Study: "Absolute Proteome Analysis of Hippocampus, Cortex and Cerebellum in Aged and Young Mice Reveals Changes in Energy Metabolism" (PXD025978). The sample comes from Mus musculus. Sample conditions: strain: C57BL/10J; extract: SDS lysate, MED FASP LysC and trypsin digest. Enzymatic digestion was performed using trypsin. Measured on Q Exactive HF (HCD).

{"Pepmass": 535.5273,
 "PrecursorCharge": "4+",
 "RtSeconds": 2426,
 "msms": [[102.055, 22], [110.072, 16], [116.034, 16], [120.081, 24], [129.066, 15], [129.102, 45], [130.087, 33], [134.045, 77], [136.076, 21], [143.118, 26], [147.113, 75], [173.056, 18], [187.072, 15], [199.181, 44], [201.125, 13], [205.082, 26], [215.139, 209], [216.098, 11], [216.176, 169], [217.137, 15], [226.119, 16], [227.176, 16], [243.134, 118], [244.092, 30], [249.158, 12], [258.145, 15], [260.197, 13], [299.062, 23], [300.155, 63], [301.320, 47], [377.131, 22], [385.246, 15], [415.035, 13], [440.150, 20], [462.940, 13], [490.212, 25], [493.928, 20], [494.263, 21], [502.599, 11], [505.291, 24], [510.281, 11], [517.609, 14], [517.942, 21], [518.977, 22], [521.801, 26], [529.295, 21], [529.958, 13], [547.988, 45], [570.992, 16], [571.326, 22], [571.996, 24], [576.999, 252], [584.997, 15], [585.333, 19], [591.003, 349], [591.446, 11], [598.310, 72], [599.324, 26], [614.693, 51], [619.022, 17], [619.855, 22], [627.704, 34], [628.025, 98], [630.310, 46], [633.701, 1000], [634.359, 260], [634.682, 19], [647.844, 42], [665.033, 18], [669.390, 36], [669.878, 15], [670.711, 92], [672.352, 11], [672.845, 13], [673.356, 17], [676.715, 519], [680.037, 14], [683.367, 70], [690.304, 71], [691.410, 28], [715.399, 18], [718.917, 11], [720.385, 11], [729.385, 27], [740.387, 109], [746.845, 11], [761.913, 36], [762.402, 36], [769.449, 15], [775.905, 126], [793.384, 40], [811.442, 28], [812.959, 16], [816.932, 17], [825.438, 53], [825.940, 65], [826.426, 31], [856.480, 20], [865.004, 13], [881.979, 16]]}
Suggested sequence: KPRPTRAEGSDVANAVLDGAD
Match confidence: 0.90
Modifications: none
Elemental formula: C88H147N29O33
Calculated monoisotopic mass: 2138.0716 Da
Precursor mass error: +4.0 ppm
Explained intensity: 16%
Backbone bonds with an ion: 9 of 20
Protein match: Pyruvate kinase PKM (Pkm, P52480)
Cleavage: one end was not made by the enzyme
Annotation: 102.06 -> Imm-E | 116.03 -> y1-H2O | 134.05 -> y1 | 187.07 -> y2-H2O | 205.08 -> y2 | 244.09 -> y3-H2O | 377.13 -> y4 | 490.21 -> y5 | 493.93 -> b14^3 | 494.26 -> b14^3+i | 517.61 -> b15^3 | 517.94 -> b15^3+i | 598.31 -> b11^2 | 647.84 -> b12^2 | 683.37 -> b13^2 | 740.39 -> b14^2 | 775.91 -> b15^2 | 816.93 -> b16-NH3^2 | 825.44 -> b16^2 | 825.94 -> b16^2+i | 881.98 -> b17^2